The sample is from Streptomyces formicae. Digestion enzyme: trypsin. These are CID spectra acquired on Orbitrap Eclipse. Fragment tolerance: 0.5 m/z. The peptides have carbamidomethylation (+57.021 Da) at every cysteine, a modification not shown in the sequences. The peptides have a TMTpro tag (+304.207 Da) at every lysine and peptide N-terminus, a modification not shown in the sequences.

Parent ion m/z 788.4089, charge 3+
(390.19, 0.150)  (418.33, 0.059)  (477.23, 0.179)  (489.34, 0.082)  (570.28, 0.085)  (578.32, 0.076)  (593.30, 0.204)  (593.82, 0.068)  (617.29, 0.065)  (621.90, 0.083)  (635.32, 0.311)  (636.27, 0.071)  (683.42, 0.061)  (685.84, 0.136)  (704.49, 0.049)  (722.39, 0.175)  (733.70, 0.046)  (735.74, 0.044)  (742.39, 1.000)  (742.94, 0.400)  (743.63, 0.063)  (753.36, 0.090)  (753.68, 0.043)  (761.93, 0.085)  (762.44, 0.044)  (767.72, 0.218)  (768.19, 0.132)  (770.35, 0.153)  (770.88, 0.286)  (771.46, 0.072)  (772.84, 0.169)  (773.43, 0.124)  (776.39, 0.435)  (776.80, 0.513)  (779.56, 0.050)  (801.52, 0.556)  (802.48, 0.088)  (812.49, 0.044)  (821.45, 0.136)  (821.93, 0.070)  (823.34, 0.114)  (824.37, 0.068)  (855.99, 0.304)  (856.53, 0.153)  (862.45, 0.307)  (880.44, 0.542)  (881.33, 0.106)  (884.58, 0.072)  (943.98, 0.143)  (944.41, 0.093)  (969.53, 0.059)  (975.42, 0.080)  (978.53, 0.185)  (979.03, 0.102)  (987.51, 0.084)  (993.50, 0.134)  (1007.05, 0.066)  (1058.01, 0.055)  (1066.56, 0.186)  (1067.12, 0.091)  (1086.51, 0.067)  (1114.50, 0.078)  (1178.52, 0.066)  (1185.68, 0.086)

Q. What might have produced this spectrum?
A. LASGPAPSEAGQLGTSGTSGTGR
Confidence: firm

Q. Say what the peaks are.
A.
| m/z | ion |
|---|---|
| 742.39 | b13^2 |
| 801.52 | b6 |
| 880.44 | y10 |
| 635.32 | y7 |
| 862.45 | y10-H2O |
| 855.99 | b16-H2O^2 |
| 770.88 | b14^2 |
| 1066.56 | b21^2 |
| 978.53 | b19-H2O^2 |
| 477.23 | y5 |
| 722.39 | y8 |
| 772.84 | y17-H2O^2 |
| 390.19 | y4 |
| 943.98 | b18^2 |
| 685.84 | b12^2 |
| 821.45 | b15^2 |
| 993.50 | y11 |
| 823.34 | y9 |
| 881.33 | y10 isotope |
| 802.48 | b6 isotope |
| 1185.68 | b10 |
| 761.93 | b14-H2O^2 |
| 987.51 | b19^2 |
| 621.90 | b11^2 |
| 489.34 | b2 |
| 1114.50 | b9 |
| 578.32 | y6 |
| 884.58 | b17-H2O^2 |
| 636.27 | y7 isotope |
| 824.37 | y9 isotope |
| 1178.52 | y13 |
| 1007.05 | b20-H2O^2 |
| 617.29 | y7-H2O |
| 418.33 | b1 |
| 812.49 | b15-H2O^2 |